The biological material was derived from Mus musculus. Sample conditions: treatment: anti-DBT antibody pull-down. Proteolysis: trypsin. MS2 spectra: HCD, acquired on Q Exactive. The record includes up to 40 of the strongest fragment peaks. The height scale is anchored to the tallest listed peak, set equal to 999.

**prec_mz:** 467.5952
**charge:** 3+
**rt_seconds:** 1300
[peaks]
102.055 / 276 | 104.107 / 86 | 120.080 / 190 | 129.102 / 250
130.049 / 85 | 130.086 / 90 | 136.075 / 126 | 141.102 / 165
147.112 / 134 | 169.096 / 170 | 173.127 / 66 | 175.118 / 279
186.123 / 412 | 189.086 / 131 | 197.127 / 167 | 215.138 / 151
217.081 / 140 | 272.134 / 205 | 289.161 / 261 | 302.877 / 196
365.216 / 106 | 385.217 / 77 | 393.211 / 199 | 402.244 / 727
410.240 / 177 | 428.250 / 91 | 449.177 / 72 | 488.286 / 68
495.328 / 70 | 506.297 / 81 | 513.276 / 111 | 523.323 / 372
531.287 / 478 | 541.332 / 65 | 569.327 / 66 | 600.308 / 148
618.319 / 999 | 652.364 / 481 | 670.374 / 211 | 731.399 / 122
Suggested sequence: EIK(cam)IEISELNR, moderate
Precursor neutral mass: 1399.764 Da
Marked peaks: a1 at 102.06 | y1 at 175.12 | SE-CO internal at 189.09 | a2 at 215.14 | SE internal at 217.08 | y2-NH3 at 272.13 | y2 at 289.16 | y3-NH3 at 385.22 | y3 at 402.24 | b3-H2O at 410.24 | b3 at 428.25 | y4-H2O at 513.28 | b4-H2O at 523.32 | y4 at 531.29 | b4 at 541.33 | y5-H2O at 600.31 | y5 at 618.32 | b5-H2O at 652.36 | b5 at 670.37 | y6 at 731.40